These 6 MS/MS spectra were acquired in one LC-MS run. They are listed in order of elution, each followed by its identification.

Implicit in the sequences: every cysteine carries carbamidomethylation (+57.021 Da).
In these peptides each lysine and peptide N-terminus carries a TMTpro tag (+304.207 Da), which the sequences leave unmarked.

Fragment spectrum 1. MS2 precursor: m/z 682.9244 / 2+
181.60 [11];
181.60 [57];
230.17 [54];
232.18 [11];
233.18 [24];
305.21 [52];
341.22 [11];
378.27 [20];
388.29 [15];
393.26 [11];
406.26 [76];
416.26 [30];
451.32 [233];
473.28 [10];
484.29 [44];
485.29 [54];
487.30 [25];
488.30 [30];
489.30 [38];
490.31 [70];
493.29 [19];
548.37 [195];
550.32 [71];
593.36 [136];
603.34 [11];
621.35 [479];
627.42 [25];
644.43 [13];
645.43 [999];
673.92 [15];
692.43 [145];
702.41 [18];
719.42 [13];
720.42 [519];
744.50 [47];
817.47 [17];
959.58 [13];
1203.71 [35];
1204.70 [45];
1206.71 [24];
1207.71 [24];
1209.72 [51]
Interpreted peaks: 451.32 y1, 548.37 y2, 645.43 y3, 744.50 y4, 959.58 y7, 406.26 b1, 493.29 b2, 550.32 b3, 621.35 b4, 720.42 b5, 817.47 b6, 627.42 y3-H2O, 603.34 b4-H2O, 702.41 b5-H2O, 378.27 a1, 593.36 a4, 692.43 a5, 673.92 p-H2O++, 305.21 intact tag
Ranking:
  TSGAVPPK, 0.99
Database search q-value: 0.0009

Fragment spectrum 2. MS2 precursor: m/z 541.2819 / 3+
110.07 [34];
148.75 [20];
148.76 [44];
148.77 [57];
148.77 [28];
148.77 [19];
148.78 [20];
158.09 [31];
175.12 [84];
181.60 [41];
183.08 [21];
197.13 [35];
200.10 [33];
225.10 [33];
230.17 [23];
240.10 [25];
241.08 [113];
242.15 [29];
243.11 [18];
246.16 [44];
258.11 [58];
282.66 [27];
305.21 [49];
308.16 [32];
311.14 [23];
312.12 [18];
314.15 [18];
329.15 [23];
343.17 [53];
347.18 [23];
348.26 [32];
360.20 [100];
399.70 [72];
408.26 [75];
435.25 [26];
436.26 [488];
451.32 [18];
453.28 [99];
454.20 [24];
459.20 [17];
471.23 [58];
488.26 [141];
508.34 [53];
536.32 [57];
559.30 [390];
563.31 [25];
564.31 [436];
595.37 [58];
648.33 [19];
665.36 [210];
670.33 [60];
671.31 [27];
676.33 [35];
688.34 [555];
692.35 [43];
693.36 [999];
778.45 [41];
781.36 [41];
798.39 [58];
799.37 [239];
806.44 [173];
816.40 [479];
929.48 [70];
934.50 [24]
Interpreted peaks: 175.12 y1, 246.16 y2, 360.20 y3, 488.26 y4, 559.30 y5, 688.34 y6, 816.40 y7, 929.48 y8, 436.26 b1, 564.31 b2, 693.36 b3, 806.44 b4, 934.50 b5, 158.09 y1-NH3, 343.17 y3-NH3, 471.23 y4-NH3, 670.33 y6-H2O, 671.31 y6-NH3, 798.39 y7-H2O, 799.37 y7-NH3, 399.70 y7-H2O++, 676.33 b3-NH3, 408.26 a1, 536.32 a2, 665.36 a3, 778.45 a4, 200.10 int(AQ), 240.10 int(QE-H2O), 242.15 int(LQ), 243.11 int(QN), 258.11 int(QE), 311.14 int(QEA-H2O), 314.15 int(AQN), 329.15 int(QEA), 305.21 intact tag
Ranking:
  MQELQEAQNAR, 0.99
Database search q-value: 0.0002

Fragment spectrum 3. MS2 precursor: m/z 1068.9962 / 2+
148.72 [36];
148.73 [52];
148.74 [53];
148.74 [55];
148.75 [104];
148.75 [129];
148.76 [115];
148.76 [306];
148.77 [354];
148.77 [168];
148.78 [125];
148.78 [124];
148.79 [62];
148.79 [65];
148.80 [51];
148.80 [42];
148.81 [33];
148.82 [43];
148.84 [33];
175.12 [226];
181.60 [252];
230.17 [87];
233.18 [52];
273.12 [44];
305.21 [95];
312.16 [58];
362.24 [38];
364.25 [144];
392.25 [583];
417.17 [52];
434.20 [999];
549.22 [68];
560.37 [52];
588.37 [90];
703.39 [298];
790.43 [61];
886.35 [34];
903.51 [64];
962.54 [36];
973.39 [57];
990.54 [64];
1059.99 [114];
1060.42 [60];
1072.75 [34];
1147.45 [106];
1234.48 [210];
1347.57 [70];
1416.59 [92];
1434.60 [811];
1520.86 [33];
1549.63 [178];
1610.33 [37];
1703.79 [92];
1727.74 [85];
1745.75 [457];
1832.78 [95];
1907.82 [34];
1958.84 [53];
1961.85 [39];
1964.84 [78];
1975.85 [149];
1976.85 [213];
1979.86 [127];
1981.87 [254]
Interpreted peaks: 175.12 y1, 434.20 y4, 549.22 y5, 886.35 y8, 973.39 y9, 1060.42 y10, 1147.45 y11, 1234.48 y12, 1347.57 y13, 1434.60 y14, 1549.63 y15, 1745.75 y17, 392.25 b1, 588.37 b3, 703.39 b4, 790.43 b5, 903.51 b6, 990.54 b7, 1703.79 b14, 273.12 y2-NH3, 417.17 y4-NH3, 1416.59 y14-H2O, 1727.74 y17-H2O, 364.25 a1, 560.37 a3, 962.54 a7, 1059.99 p-H2O++, 312.16 int(PVD), 305.21 intact tag
Ranking:
  SPVDSLSSSSSSYDGSDR, 0.99
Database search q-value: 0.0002

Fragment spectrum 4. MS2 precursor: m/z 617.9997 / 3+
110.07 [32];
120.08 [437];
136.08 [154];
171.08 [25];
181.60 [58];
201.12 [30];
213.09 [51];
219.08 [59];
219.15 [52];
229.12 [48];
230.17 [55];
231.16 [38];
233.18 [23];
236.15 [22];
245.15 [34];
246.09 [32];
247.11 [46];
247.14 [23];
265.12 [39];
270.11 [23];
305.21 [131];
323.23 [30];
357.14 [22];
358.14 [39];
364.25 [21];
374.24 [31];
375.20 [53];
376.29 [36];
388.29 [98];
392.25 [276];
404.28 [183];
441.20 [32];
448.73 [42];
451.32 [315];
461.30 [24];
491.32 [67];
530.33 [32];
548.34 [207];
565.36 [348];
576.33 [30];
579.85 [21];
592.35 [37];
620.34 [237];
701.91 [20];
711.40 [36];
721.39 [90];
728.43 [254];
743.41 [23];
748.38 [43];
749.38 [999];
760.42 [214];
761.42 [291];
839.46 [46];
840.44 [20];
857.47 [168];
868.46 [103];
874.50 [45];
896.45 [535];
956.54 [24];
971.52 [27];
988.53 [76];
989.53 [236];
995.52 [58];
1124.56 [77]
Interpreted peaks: 451.32 y1, 565.36 y2, 728.43 y3, 857.47 y4, 956.54 y5, 392.25 b1, 620.34 b3, 749.38 b4, 896.45 b5, 995.52 b6, 1124.56 b7, 548.34 y2-NH3, 711.40 y3-NH3, 839.46 y4-H2O, 840.44 y4-NH3, 364.25 a1, 461.30 a2, 592.35 a3, 721.39 a4, 868.46 a5, 201.12 int(VE-CO), 219.15 int(FV-CO), 229.12 int(VE), 247.14 int(FV), 358.14 int(PME), 120.08 imm(F), 136.08 imm(Y), 305.21 intact tag
Ranking:
  SPMEFVEYNK, 0.99
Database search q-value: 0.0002

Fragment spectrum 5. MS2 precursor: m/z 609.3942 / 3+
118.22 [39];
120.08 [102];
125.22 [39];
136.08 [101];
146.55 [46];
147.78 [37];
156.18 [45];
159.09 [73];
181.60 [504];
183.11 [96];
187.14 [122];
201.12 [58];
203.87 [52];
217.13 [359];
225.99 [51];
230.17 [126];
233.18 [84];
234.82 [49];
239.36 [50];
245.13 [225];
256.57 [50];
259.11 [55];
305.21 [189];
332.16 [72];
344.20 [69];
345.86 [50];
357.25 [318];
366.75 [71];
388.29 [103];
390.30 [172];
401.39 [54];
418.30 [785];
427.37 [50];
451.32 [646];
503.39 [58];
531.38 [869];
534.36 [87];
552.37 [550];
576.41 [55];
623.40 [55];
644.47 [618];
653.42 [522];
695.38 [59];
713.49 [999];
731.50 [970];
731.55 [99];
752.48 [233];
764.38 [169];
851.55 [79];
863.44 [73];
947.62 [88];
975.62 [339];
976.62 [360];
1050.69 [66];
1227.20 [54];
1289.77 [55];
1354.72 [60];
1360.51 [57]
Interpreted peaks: 451.32 y1, 552.37 y2, 653.42 y3, 752.48 y4, 851.55 y5, 418.30 b1, 531.38 b2, 644.47 b3, 731.50 b4, 975.62 b6, 534.36 y2-H2O, 713.49 b4-H2O, 390.30 a1, 503.39 a2, 947.62 a6, 183.11 int(LS-H2O), 201.12 int(LS), 217.13 int(PF-CO), 245.13 int(PF), 332.16 int(SPF), 344.20 int(PFV), 120.08 imm(F), 305.21 intact tag, 976.62 b6 isotope
Ranking:
  IILSPFVVTTK, 0.99
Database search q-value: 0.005

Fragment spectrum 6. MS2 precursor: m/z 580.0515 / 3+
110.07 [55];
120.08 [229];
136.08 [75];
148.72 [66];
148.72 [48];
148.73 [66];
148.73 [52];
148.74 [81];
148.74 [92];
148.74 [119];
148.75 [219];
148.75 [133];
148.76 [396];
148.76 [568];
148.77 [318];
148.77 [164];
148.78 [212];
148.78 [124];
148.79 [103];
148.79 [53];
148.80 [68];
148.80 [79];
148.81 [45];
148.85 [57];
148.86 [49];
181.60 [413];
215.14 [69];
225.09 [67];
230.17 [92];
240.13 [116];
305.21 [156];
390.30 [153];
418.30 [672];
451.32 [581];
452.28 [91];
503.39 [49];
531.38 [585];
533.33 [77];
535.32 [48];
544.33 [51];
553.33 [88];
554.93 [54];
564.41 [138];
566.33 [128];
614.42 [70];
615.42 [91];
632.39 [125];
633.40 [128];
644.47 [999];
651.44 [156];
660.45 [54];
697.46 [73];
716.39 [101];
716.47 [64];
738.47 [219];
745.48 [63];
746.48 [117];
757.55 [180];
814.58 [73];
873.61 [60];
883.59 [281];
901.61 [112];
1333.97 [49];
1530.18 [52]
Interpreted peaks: 451.32 y1, 564.41 y2, 651.44 y3, 738.47 y4, 418.30 b1, 531.38 b2, 644.47 b3, 757.55 b4, 814.58 b5, 901.61 b6, 883.59 b6-H2O, 390.30 a1, 503.39 a2, 873.61 a6, 305.21 intact tag
Ranking:
  LILLGSVSSLK, 0.99
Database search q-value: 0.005

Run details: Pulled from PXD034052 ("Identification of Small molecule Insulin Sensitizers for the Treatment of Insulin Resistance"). Species: Mus musculus. The sample: multiplex: pooled TMTpro-16plex channels of mixed experimental conditions. The sample was digested using trypsin. Tandem mass spectra were obtained on Orbitrap Eclipse by means of HCD fragmentation.